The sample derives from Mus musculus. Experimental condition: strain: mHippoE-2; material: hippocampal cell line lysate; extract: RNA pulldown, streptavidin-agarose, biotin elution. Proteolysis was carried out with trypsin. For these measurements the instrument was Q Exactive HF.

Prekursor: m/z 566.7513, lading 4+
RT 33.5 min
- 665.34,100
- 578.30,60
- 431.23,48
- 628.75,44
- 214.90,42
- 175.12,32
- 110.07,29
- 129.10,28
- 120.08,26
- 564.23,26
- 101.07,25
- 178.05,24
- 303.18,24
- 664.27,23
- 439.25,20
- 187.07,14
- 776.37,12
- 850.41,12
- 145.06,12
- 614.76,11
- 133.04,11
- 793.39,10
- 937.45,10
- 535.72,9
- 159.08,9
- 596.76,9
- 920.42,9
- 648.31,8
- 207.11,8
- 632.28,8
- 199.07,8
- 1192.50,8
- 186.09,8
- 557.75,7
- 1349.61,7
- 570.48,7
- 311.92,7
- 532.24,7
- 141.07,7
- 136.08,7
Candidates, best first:
- RKEYM[Oxidation]DAC[Carbamidomethyl]GEASGQSFQQR	very high
PTMs: oxidation on M5 and carbamidomethylation on C8
Calculated mass: 2262.9746 Da
Explained intensity: 71%
Taxon: Mus musculus
Explained peaks:
175.12 y1
303.18 y2
431.23 y3
578.30 y4
665.34 y5
793.39 y6
850.41 y7
937.45 y8
535.72 b8^2
564.23 b9^2
628.75 b10^2
664.27 b11^2
648.31 y5-NH3
776.37 y6-NH3
920.42 y8-NH3
1192.50 b10-CH4SO
141.07 int AS-H2O
145.06 int SG
159.08 int AS
186.09 int GQ
187.07 int DA
101.07 immonium Q
120.08 immonium F
133.04 immonium C(cam)
136.08 immonium Y